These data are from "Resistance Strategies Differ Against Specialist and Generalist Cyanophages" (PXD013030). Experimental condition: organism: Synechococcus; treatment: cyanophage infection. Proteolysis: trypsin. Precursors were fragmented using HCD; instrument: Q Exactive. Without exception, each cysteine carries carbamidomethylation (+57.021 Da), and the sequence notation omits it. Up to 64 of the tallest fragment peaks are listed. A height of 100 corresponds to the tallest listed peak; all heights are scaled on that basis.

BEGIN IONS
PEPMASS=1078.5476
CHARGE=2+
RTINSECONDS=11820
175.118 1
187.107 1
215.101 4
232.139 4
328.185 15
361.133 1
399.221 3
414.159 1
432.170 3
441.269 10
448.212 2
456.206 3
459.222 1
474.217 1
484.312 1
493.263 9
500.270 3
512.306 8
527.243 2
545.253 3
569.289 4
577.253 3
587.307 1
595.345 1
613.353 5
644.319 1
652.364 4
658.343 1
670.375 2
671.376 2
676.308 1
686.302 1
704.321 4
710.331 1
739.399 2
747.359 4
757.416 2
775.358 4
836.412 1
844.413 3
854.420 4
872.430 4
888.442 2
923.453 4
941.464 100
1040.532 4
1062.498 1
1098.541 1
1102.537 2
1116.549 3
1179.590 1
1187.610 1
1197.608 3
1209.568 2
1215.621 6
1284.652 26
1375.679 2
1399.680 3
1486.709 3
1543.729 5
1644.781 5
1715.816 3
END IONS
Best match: DVILATGSDPFVPPGIETDGR
Est. probability: 99%
PTMs: none
Calculated mass: 2155.0797 Da
Intensity explained: 81%
Backbone bonds with an ion: 17 of 20
Fragment ions:
- y1+, 175.118
- y2+, 232.139
- y4+, 448.212
- y5+, 577.253
- y7+, 747.359
- y8+, 844.413
- y9+, 941.464
- y10+, 1040.532
- y11+, 1187.610
- y12+, 1284.652
- y13+, 1399.680
- y14+, 1486.709
- y15+, 1543.729
- y16+, 1644.781
- y17+, 1715.816
- b2+, 215.101
- b3+, 328.185
- b4+, 441.269
- b5+, 512.306
- b6+, 613.353
- b7+, 670.375
- b9+, 872.430
- b11+, 1116.549
- b12+, 1215.621
- y9-H2O+, 923.453
- b6-H2O+, 595.345
- b7-H2O+, 652.364
- b8-H2O+, 739.399
- b9-H2O+, 854.420
- b11-H2O+, 1098.541
- b12-H2O+, 1197.608
- a2+, 187.107
- a5+, 484.312
- internal-TGSD, 361.133
- internal-DPFV, 459.222